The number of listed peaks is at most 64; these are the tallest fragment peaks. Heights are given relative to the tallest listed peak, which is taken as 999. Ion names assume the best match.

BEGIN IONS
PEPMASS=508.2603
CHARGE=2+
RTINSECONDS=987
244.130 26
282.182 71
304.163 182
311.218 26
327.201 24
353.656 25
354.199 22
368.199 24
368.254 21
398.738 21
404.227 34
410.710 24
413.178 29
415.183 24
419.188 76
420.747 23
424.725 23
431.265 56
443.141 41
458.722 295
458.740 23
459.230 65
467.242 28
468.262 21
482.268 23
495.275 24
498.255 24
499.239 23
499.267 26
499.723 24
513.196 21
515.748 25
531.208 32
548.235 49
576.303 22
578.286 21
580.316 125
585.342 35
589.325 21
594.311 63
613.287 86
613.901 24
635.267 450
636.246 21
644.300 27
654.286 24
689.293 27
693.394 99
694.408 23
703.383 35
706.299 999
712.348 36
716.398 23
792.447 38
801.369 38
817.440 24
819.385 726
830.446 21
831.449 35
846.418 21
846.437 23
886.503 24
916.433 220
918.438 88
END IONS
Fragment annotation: 304.16 (y2); 419.19 (y3); 548.24 (y4); 635.27 (y5); 706.30 (y6); 353.66 (y6 2+); 819.39 (y7); 916.43 (y8); 458.72 (y8 2+); 712.35 (b7); 531.21 (y4-NH3); 801.37 (y7-H2O); 282.18 (internal PIA); 498.26 (internal PIASE); 613.29 (internal PIASED)
Possible sequences:
1. VPIASEDER (confidence 0.99)
Formula: C42H70N12O17 | Calculated mass: 1014.4982 Da | Matched intensity: 68% | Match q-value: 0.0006 | Neutral mass: 1014.506 Da | Residues the ladder does not order: E8-R9

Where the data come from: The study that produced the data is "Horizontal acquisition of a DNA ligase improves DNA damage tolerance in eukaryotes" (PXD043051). Derived from Adineta vaga. Sample conditions: material: whole animal soluble protein extract. Proteins were subjected to digestion with trypsin. MS instrument: timsTOF Pro.